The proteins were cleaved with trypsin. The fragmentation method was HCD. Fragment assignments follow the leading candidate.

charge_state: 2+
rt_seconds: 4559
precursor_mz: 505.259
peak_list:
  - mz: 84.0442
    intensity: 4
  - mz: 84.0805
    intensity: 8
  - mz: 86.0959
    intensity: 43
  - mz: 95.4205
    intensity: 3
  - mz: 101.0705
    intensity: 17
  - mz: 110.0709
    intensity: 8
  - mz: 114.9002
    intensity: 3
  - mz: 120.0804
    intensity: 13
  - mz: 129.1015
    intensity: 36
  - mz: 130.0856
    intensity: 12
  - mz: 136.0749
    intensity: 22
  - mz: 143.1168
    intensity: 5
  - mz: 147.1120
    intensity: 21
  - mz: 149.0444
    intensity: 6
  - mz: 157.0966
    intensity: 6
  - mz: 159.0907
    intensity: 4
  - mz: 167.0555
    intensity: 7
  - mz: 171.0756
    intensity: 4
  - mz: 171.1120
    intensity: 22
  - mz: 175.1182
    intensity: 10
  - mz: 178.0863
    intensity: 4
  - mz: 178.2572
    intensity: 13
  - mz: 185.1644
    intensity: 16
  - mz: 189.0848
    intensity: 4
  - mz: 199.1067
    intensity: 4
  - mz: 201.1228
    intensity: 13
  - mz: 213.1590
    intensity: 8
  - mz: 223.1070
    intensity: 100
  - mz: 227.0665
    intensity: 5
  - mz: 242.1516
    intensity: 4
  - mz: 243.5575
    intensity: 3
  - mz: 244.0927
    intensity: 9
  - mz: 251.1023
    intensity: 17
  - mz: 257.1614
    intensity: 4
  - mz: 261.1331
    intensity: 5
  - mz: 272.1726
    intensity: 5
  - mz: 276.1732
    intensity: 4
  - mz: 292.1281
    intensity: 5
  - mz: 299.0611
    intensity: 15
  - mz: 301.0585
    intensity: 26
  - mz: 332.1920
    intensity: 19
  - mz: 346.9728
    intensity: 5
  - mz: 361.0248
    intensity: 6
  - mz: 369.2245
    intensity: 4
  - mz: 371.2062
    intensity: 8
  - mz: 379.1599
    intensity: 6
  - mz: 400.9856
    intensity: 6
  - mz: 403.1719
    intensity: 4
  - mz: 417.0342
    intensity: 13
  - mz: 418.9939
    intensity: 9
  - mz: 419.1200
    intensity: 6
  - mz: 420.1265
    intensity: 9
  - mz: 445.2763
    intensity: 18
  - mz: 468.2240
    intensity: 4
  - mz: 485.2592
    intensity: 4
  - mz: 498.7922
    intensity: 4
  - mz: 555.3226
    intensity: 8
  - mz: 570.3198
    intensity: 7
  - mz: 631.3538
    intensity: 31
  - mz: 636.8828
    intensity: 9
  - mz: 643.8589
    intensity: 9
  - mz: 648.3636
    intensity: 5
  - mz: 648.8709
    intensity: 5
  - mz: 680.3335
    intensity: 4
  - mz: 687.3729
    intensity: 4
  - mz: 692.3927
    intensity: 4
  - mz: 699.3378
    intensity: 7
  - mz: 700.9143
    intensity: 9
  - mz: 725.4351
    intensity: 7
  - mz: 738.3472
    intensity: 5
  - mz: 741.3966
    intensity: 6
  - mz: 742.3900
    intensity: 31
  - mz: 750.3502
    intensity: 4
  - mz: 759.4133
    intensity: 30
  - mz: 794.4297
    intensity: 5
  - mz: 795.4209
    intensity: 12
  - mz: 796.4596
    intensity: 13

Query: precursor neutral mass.
With 1.00728 as the proton mass, (m/z − 1.00728) × 2 = 1008.503 Da.

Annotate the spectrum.
147.11 (y1) | 332.19 (y3) | 445.28 (y4) | 631.35 (y5) | 759.41 (y6) | 251.10 (b2) | 379.16 (b3) | 129.10 (y1-18) | 130.09 (y1-17) | 257.16 (y2-18) | 742.39 (y6-17) | 223.11 (a2) | 143.12 (LG-28 internal) | 171.11 (LG internal) | 292.13 (YQ internal) | 84.04 (imm. Q-17) | 84.08 (imm. K-17) | 86.10 (imm. L/I) | 101.07 (imm. Q) | 136.07 (imm. Y) | 159.09 (imm. W)

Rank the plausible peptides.
SYQWLGQK, 0.99